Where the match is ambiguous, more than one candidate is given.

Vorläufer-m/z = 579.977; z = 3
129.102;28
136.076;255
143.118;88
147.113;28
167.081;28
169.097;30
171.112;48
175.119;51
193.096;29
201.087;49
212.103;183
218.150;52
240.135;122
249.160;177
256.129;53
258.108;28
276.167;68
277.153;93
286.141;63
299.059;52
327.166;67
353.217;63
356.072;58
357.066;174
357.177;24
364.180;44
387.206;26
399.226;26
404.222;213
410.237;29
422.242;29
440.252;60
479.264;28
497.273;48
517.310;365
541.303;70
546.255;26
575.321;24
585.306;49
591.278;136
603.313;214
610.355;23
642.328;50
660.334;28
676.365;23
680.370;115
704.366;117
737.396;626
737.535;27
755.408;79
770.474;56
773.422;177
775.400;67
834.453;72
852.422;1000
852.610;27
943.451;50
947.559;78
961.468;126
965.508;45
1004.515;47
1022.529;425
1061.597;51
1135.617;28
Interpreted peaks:
175.119,y1
276.167,y2
404.222,y3
517.310,y4
680.370,y5
737.396,y6
852.422,y7
965.508,y8
1022.529,y9
1135.617,y10
277.153,b2
603.313,b6
773.422,b8
1004.515,y9-H2O
585.306,b6-H2O
755.408,b8-H2O
249.160,a2
575.321,a6
143.118,internal LG-CO
169.097,internal PA
171.112,internal LG
240.135,internal PAA
256.129,internal SPA
286.141,internal GID
327.166,internal SPAA
353.217,internal PAAL
399.226,internal LGID
410.237,internal PAALG
136.076,imm. Y
Best hit: LYSPAALGIDGYLQTR [confident, 99%]
Mods: none
Share of listed intensity explained: 70%
Cleavages seen: 11 of 15
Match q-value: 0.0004
Protein: Pentatricopeptide repeat-containing protein 2, mitochondrial-like (LOC113504744, A0A7E5WRQ0)
Position in protein: 33-48
Residues the ladder does not order: L1-Y2, S3-A6

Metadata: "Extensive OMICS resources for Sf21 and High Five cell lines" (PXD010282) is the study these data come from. The study's record names Spodoptera frugiperda and Trichoplusia ni. Sample details: strain: High Five; material: cells; extract: tryptic peptides, high pH reversed-phase prefractionated; method: MaxQuant Andromeda peak list, HCD FTMS. Proteolysis was carried out with trypsin. Peaks come from MaxQuant's processed lists, in which most multiply charged fragments are given as 1+.